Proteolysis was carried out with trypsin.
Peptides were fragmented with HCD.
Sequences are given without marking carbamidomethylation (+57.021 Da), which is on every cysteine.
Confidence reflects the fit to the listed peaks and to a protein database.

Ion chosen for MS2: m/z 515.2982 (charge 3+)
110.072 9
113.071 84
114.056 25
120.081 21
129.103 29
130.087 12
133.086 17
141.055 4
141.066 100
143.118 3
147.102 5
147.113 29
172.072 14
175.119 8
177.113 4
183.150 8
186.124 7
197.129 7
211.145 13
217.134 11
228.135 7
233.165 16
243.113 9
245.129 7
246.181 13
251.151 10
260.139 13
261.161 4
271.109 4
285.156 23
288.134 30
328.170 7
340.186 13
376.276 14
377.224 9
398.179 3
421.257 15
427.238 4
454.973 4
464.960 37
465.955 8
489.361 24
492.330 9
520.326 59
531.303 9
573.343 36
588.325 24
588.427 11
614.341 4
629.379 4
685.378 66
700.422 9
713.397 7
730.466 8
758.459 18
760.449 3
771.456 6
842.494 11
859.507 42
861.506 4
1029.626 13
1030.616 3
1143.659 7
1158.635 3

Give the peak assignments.
113.071 a(1); 120.081 immonium F; 129.103 y(1)-H2O; 130.087 y(1)-NH3; 141.066 b(1); 147.113 y(1); 172.072 NG internal; 186.124 GK internal; 197.129 PV internal; 228.135 LN internal; 233.165 FL-CO internal; 246.181 y(2); 260.139 a(2); 261.161 FL internal; 285.156 LNG internal; 288.134 b(2); 328.170 PVM internal; 377.224 y(3); 421.257 y(8)-H2O^2; 427.238 PVMV internal; 573.343 y(5); 758.459 y(7); 859.507 y(8); 1143.659 y(11)

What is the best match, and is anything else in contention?
(carb)-PFLNGLTGKPVMVK (90%)
Likely also present: HLGLVPLEPGGWLR, 3+, precursor 515.30. Ions: 175.119 y(1); 251.151 b(2); 520.326 b(5); 531.303 y(4); 588.325 y(5); 685.378 y(6); 730.466 b(7)